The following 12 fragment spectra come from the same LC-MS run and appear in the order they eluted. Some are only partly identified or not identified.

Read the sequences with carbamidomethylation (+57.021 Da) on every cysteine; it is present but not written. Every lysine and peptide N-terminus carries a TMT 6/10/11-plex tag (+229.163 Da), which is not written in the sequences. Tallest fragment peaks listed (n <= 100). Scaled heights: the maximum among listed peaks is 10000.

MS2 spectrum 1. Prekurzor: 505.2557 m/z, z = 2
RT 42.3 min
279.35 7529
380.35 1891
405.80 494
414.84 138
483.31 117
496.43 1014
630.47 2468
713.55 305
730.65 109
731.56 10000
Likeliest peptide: EDGVTPY, probability 65%
Neutral mass: 1008.497 Da
Assignments: y2+ at 279.35; y3+ at 380.35; prec-H2O++ at 496.43; b4+ at 630.47; b5-H2O+ at 713.55; b5+ at 731.56

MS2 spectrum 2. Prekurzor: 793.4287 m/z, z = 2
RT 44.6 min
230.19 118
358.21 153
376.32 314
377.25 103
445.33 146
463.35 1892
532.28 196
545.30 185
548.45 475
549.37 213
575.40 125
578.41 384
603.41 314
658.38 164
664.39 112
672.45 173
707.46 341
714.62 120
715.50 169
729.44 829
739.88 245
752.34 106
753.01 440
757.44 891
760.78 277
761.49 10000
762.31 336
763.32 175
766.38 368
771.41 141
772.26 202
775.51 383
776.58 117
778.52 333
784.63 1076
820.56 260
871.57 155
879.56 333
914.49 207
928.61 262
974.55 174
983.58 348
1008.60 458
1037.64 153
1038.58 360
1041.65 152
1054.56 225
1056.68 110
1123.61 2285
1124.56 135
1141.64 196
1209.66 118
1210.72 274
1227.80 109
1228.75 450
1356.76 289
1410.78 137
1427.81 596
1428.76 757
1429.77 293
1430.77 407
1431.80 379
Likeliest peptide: GASSAYLEN[Deamidated]SK, probability 99%
PTMs: deamidation on N9
Chemical formula: C63[13C]8H114N14[15N]2O24
Neutral mass: 1584.843 Da
Assignments: y1+ at 376.32; y1+ iso1 at 377.25; y2+ at 463.35; y3+ at 578.41; b5+ at 603.41; y4+ at 707.46; b6+ at 766.38; prec-H2O++ at 784.63; y5+ at 820.56; b7+ at 879.56; y6+ at 983.58; b8+ at 1008.60; y7+ at 1054.56; b9+ at 1123.61; y9+ at 1228.75

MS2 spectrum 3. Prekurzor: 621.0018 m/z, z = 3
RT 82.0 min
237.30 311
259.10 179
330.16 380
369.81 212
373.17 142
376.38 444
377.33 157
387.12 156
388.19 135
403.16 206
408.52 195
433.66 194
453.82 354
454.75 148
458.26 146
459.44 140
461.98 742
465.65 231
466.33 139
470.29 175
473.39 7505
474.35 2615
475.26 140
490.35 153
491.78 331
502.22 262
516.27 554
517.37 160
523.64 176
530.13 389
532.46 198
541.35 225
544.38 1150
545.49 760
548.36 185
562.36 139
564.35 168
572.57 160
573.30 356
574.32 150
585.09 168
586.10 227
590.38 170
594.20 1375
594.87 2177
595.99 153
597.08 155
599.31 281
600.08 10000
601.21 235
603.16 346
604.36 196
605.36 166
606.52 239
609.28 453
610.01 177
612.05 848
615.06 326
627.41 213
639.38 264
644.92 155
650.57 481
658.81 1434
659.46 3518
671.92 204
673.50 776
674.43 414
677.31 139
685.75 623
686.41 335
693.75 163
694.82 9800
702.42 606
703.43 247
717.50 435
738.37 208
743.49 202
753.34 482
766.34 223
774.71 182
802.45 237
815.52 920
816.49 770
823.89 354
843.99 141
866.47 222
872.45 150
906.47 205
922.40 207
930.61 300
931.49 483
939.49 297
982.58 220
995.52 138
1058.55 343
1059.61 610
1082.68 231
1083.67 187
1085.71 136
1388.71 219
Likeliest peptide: SAQWLDQ[Deamidated]EEAPK, probability 50% or SAQ[Deamidated]WLDQEEAPK, probability 30% or SAQWLDQEEAPK isolated at M+1, probability 10%
The 1 Da shift has two readings: isotope or deamidation.
Neutral mass: 1859.984 Da
Assignments, assuming the first: y2++ at 237.30; y1+ at 376.38; y1+ iso1 at 377.33; y2+ at 473.39; y2+ iso1 at 474.35; b3+ at 516.27; b3+ iso1 at 517.37; y3+ at 544.38; b8++ at 594.87; b9++ at 659.46; b10++ at 694.82; b4+ at 702.42; b4+ iso1 at 703.43; b11++ at 743.49; y5+ at 802.45; b5+ at 815.52; b6+ at 930.61; y6+ at 931.49; b7+ at 1059.61; b10+ at 1388.71

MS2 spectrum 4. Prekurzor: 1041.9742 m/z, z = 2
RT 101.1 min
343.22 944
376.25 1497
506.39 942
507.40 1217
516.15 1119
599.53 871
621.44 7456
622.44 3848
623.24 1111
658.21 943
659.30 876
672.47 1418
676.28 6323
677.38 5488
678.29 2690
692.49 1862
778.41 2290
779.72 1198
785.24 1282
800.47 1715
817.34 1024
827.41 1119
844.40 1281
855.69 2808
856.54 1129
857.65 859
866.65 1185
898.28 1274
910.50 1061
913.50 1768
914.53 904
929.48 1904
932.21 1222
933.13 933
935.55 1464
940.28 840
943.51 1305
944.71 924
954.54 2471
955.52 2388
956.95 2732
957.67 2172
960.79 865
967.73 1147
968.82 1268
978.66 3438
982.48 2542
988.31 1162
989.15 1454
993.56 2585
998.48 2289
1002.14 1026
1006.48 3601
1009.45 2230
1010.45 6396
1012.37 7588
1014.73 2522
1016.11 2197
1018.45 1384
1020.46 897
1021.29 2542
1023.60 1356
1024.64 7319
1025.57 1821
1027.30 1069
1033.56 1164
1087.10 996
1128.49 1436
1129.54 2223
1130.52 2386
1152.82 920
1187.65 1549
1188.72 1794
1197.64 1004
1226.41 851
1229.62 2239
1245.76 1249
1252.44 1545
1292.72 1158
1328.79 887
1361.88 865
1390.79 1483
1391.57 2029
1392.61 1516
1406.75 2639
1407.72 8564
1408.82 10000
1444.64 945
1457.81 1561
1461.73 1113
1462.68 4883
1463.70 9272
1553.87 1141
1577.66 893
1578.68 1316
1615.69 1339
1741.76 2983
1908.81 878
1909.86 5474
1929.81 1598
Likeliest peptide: LYDAYVSYSDCPEDR isolated at M+1, probability 70%
Neutral mass: 2081.934 Da (M+1 peak)
Assignments: b1+ at 343.22; b2+ at 506.39; b3+ at 621.44; b3+ iso1 at 622.44; y5+ at 676.28; b4+ at 692.49; b6+ at 954.54; b7-H2O+ at 1023.60; y9+ at 1128.49; b10+ at 1406.75; y12-NH3+ at 1444.64; y12+ at 1461.73

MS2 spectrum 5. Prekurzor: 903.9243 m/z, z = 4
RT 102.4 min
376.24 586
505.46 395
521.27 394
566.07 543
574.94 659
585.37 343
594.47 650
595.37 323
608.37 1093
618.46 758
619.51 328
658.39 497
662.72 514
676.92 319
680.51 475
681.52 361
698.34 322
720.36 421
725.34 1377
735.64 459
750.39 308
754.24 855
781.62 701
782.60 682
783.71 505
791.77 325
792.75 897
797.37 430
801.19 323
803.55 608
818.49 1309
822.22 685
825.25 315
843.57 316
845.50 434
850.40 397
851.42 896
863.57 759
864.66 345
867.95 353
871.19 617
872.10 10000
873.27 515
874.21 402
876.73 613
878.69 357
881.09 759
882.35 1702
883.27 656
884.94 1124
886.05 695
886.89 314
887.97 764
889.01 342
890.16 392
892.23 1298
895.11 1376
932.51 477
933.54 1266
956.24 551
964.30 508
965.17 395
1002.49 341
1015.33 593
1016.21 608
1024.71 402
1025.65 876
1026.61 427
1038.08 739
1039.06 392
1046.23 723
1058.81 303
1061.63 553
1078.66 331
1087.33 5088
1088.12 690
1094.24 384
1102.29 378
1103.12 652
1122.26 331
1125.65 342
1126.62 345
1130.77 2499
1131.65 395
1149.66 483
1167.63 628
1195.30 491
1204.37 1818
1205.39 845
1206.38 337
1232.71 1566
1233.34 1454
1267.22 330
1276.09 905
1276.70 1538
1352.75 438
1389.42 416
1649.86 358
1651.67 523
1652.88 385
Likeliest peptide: FGSSPLDQSGFSPSVQSHSHSFNQSSSSQWR isolated at M+1, probability 90% or FGSSPLDQSGFSPSVQSHSHSFN[Deamidated]QSSSSQWR, probability 5%
The 1 Da shift has two readings: isotope or deamidation.
PTMs: only the fixed ones
Chemical formula: C153[13C]4H228N45[15N]O53
Neutral mass: 3611.668 Da (M+1 peak)
Assignments, assuming the first: b3+ at 521.27; b4+ at 608.37; y19+++ at 725.34; y6+ at 750.39; y20+++ at 754.24; b6+ at 818.49; y23+++ at 851.42; b7+ at 933.54; y19++ at 1087.33; y20++ at 1130.77; y21++ at 1204.37; y22++ at 1232.71; y23++ at 1276.09; b11+ at 1352.75

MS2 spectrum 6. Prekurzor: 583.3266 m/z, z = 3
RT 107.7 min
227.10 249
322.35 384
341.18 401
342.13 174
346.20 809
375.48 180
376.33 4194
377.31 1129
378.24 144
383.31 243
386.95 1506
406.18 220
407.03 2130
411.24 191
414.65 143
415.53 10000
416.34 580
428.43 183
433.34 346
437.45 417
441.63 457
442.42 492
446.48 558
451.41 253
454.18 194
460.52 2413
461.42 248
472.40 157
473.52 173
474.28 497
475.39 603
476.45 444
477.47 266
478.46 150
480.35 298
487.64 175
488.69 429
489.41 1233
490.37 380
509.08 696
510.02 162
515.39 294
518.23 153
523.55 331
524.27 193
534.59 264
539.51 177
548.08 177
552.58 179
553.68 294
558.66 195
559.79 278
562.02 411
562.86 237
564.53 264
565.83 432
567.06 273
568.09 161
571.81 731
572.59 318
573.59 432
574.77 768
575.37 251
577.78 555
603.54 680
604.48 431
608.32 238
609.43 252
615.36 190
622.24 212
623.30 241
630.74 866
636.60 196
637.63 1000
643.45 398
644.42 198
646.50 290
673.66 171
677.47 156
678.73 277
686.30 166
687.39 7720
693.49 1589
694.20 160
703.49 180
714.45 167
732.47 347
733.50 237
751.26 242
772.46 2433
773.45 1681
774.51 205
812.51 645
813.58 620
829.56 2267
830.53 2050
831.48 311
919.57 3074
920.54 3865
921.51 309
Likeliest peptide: N[Deamidated]GIQEFPENIK, probability 90%
PTMs: deamidation on N1
Chemical formula: C73[13C]8H128N16[15N]2O24
Neutral mass: 1746.958 Da
Assignments: y1+ at 376.33; y1+ iso1 at 377.31; b5++ at 386.95; y5++ at 415.53; b6++ at 460.52; y2+ at 489.41; y2+ iso1 at 490.37; b3+ at 515.39; y3+ at 603.54; b9++ at 630.74; b4+ at 643.45; b4+ iso1 at 644.42; y10-H2O++ at 693.49; y4+ at 732.47; b5+ at 772.46; y5+ at 829.56; b6+ at 919.57

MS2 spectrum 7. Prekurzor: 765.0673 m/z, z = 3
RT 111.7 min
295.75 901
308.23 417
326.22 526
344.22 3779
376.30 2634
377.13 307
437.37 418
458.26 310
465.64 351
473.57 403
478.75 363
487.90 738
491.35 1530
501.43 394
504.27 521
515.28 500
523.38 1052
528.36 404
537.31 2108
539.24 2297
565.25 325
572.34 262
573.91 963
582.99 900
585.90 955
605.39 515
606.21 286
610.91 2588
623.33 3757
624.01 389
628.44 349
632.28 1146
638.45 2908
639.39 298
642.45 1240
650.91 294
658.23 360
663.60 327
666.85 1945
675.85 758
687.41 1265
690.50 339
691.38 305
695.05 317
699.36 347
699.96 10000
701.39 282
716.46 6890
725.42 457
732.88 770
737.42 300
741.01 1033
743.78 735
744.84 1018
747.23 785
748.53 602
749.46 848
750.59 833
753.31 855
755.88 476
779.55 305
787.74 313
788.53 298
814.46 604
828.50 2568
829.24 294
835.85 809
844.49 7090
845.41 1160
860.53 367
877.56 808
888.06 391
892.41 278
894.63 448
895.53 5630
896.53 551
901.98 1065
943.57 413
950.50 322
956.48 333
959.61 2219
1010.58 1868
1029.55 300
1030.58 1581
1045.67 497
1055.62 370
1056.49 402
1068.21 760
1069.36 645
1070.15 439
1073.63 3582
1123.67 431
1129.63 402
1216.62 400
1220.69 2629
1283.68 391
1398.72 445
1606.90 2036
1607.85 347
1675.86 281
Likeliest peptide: WRN[Deamidated]GETVPIDEQFDK, probability 98%
PTMs: deamidation on N3
Chemical formula: C97[13C]8H159N23[15N]2O32
Neutral mass: 2292.180 Da
Assignments: b3++ at 344.22; y1+ at 376.30; y1+ iso1 at 377.13; b5++ at 437.37; b6++ at 487.90; y2+ at 491.35; b7++ at 537.31; b2+ at 572.34; b8++ at 585.90; y8++ at 610.91; y3+ at 638.45; y3+ iso1 at 639.39; b9++ at 642.45; b3+ at 687.41; b10++ at 699.96; a4+ at 716.46; y4-H2O+ at 748.53; y4-NH3+ at 749.46; b12++ at 828.50; y5-H2O+ at 877.56; y5+ at 895.53; y5+ iso1 at 896.53; b13++ at 901.98; b14++ at 959.61; y6+ at 1010.58; b7-H2O+ at 1055.62; b7+ at 1073.63; y7+ at 1123.67; y8+ at 1220.69; b9+ at 1283.68; b10+ at 1398.72; y12+ at 1606.90; y12+ iso1 at 1607.85

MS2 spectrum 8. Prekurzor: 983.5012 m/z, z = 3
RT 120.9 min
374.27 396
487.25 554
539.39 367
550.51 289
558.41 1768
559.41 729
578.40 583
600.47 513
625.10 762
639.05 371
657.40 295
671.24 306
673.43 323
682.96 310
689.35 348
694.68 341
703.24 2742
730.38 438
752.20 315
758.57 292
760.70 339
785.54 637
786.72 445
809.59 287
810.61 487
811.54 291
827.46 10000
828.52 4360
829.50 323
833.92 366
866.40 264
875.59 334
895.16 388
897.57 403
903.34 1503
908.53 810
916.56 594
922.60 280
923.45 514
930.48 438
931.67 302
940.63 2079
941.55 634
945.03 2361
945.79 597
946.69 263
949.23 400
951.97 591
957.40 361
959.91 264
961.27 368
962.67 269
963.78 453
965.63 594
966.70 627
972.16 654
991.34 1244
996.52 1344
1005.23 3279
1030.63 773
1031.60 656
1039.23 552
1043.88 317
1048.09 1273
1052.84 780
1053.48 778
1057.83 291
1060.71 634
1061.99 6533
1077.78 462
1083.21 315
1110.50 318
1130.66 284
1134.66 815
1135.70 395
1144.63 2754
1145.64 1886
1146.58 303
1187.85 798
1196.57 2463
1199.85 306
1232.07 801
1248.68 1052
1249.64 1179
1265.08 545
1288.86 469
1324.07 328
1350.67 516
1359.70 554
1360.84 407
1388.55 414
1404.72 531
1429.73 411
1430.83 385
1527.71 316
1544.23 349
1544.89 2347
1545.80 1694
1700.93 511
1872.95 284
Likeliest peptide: SGLLGQMNNPSTN[Deamidated]GVNGHLPGDALAAGR, probability 95%
PTMs: deamidation on N13
Chemical formula: C120[13C]4H203N38[15N]O42S
Neutral mass: 2947.482 Da
Assignments: y11++ at 539.39; y6+ at 558.41; y6+ iso1 at 559.41; b4+ at 600.47; b5+ at 657.40; y7+ at 673.43; y15++ at 703.24; y8+ at 730.38; b6+ at 785.54; y9+ at 827.46; y9+ iso1 at 828.52; y19++ at 903.34; b7+ at 916.56; y10-H2O+ at 922.60; y10+ at 940.63; y10+ iso1 at 941.55; b18++ at 1005.23; b8+ at 1030.63; b19++ at 1061.99; y11+ at 1077.78; y12+ at 1134.66; y12+ iso1 at 1135.70; b9+ at 1144.63; b9+ iso1 at 1145.64; b22++ at 1196.57; y25++ or b23++ at 1232.07; y13+ at 1248.68; y15+ at 1404.72; b12+ at 1429.73; b12+ iso1 at 1430.83; b13+ at 1544.89; b13+ iso1 at 1545.80; b15+ at 1700.93

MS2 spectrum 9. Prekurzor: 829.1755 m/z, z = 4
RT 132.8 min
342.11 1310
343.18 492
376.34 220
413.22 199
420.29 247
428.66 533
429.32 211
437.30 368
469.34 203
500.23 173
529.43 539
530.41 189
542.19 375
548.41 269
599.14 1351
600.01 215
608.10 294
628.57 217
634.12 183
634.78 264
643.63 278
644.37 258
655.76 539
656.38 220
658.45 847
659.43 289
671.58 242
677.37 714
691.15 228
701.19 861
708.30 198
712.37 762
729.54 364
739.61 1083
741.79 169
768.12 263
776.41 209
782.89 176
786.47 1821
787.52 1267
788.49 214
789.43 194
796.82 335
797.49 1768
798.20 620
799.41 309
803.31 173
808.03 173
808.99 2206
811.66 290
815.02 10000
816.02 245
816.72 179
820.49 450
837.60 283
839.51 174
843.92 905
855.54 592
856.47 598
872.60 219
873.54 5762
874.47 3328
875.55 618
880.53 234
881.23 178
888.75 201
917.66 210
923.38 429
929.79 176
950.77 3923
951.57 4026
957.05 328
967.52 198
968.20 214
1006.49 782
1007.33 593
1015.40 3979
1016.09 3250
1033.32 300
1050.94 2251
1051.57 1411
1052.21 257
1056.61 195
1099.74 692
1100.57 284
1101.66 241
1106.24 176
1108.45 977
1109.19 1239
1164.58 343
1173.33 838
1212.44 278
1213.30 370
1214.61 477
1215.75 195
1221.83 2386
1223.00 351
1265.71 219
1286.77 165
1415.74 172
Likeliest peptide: IGEEQSPEDAED[Dehydrated]GPPELLFIHGGHTAK, probability 60% or IGEEQSPEDAEDGPPE[Dehydrated]LLFIHGGHTAK, probability 15%
The doubt is over which residue is modified.
Neutral mass: 3312.673 Da
Assignments, assuming the first: y1+ at 376.34; y2-H2O+ at 429.32; b3+ at 529.43; b3+ iso1 at 530.41; y3+ at 548.41; y9++ at 599.14; b4+ at 658.45; b4+ iso1 at 659.43; y18+++ at 701.19; b5+ at 786.47; y22+++ at 843.92; b6-H2O+ at 855.54; b6-NH3+ at 856.47; b6+ or y14++ at 873.54; y16++ at 950.77; y17++ at 1015.40; y18++ or b18-H2O++ at 1050.94; y19++ at 1108.45; b9+ at 1214.61; b9+ iso1 at 1215.75

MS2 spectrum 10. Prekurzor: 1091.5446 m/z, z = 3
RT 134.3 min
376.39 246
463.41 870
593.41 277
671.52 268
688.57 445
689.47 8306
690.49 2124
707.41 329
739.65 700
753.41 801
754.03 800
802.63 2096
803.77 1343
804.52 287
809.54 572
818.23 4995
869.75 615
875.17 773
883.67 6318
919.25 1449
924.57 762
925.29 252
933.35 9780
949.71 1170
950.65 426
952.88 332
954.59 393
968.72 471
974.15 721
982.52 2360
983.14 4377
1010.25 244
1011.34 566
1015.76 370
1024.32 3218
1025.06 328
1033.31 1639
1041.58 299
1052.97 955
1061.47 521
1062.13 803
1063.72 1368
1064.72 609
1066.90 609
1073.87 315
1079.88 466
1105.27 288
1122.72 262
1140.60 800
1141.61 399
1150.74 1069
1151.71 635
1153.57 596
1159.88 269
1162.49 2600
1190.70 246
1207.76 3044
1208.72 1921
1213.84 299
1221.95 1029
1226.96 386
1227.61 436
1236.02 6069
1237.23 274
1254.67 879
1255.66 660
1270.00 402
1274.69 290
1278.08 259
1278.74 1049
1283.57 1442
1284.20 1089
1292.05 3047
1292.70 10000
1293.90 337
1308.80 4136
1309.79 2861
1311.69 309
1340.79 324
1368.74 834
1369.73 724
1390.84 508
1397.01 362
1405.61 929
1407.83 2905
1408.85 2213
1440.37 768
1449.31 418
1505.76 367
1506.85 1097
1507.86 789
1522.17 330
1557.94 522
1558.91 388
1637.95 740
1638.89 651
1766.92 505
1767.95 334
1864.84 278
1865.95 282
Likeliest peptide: YSINSCSVNGGHEMVVTGSN[Deamidated]FLPESK, probability 85%
PTMs: deamidation on N20
Chemical formula: C135[13C]8H224N34[15N]2O47S2
Neutral mass: 3271.612 Da
Assignments: y1+ at 376.39; y2+ at 463.41; b3+ at 593.41; y4-H2O+ at 671.52; y4+ at 689.47; b4+ at 707.41; b12++ at 753.41; y5+ at 802.63; y5+ iso1 at 803.77; b13++ at 818.23; b14++ at 883.67; b15++ at 933.35; y6+ at 949.71; y6+ iso1 at 950.65; b6+ at 954.59; b16++ at 982.52; y17++ at 1010.25; b17-H2O++ at 1024.32; b17++ at 1033.31; b7+ at 1041.58; b18-H2O++ or b18-NH3++ at 1052.97; b19++ at 1105.27; b8-H2O+ at 1122.72; b8+ at 1140.60; b8+ iso1 at 1141.61; b20++ at 1162.49; y9-H2O+ at 1190.70; y9+ at 1208.72; b21++ at 1236.02; b9+ at 1254.67; b9+ iso1 at 1255.66; y22++ or b22-H2O++ at 1283.57; b22++ at 1292.70; y10+ at 1309.79; b10+ at 1311.69; b11+ at 1368.74; b11+ iso1 at 1369.73; y11-H2O+ at 1390.84; b24++ at 1405.61; y11+ at 1408.85; b25++ at 1449.31; b12+ at 1505.76; b15+ at 1864.84; b15+ iso1 at 1865.95

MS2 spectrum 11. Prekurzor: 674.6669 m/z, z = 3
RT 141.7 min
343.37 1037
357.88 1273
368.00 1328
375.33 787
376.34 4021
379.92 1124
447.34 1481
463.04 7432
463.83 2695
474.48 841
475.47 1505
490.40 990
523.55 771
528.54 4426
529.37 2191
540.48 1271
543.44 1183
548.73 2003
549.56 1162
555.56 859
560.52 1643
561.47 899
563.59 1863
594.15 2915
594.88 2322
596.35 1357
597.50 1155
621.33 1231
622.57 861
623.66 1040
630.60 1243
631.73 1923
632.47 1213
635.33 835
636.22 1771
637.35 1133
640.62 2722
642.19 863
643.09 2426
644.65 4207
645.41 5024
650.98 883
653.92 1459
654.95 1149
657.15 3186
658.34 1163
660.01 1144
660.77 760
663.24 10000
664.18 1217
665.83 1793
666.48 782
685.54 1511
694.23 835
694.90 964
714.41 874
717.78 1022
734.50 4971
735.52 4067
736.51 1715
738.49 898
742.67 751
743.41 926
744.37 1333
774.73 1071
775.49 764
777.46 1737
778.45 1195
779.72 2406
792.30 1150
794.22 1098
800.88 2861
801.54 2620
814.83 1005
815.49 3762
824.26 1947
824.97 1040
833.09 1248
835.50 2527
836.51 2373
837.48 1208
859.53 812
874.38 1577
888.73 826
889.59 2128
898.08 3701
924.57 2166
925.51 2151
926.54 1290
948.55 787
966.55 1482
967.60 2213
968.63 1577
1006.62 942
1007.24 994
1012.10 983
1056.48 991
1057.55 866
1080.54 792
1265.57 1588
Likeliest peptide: TACTN[Deamidated]FMMTPYVVTR, probability 75% or TACTNFMMTPYVVTR isolated at M+1, probability 15%
The 1 Da shift has two readings: isotope or deamidation.
Neutral mass: 2020.979 Da
Assignments, assuming the first: y3+ at 375.33; y4+ at 474.48; b7++ at 528.54; b9++ at 644.65; b4+ at 663.24; b4+ iso1 at 664.18; y6+ at 734.50; b12-H2O++ at 815.49; y7+ at 835.50; b14++ at 924.57; y8-H2O+ at 948.55; y8+ at 966.55; b7+ at 1056.48; y9-NH3+ at 1080.54

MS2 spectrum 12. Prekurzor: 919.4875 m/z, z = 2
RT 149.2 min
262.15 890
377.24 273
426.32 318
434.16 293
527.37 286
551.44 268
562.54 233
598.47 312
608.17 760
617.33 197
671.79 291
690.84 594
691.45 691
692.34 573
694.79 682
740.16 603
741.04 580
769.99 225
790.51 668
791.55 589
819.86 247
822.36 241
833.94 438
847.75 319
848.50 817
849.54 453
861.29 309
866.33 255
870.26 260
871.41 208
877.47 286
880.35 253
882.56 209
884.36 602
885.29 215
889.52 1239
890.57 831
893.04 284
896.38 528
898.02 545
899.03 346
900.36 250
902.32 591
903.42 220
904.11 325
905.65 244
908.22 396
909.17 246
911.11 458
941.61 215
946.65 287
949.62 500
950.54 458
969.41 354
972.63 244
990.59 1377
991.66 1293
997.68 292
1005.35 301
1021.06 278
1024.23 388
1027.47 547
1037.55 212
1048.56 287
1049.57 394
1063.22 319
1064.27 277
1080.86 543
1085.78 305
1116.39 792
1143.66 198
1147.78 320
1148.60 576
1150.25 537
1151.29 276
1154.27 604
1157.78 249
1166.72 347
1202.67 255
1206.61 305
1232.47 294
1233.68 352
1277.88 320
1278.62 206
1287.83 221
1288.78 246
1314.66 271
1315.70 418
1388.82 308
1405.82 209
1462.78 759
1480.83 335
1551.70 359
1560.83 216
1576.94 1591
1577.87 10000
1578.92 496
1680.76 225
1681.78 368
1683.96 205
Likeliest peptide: GFQEVVTPN[Deamidated]IFNSR, probability 70% or GFQEVVTPNIFN[Deamidated]SR, probability 25%
The doubt is over which residue is modified.
Neutral mass: 1836.960 Da
Assignments, assuming the first: y2+ at 262.15; b4+ at 691.45; b5+ at 790.51; y7+ at 848.50; y7+ iso1 at 849.54; b6+ at 889.52; b6+ iso1 at 890.57; y8+ at 949.62; b7-H2O+ at 972.63; b7+ at 990.59; y9+ at 1048.56; b9+ at 1202.67; b10+ at 1315.70; b11+ at 1462.78; b12+ at 1576.94

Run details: Derived from Homo sapiens. Sample details: run type: fraction series; strain: Jurkat; material: cells; health: T-cell acute lymphoblastic leukemia cell line; time: 4 hours; tmt channels: vehicle (DMSO) x3, ALV1 1 µM, ALV2 1 µM; fraction: 15. Digestion: trypsin. Acquired on Orbitrap Fusion Lumos with CID. The fragment scans are low resolution (about ±0.5 m/z).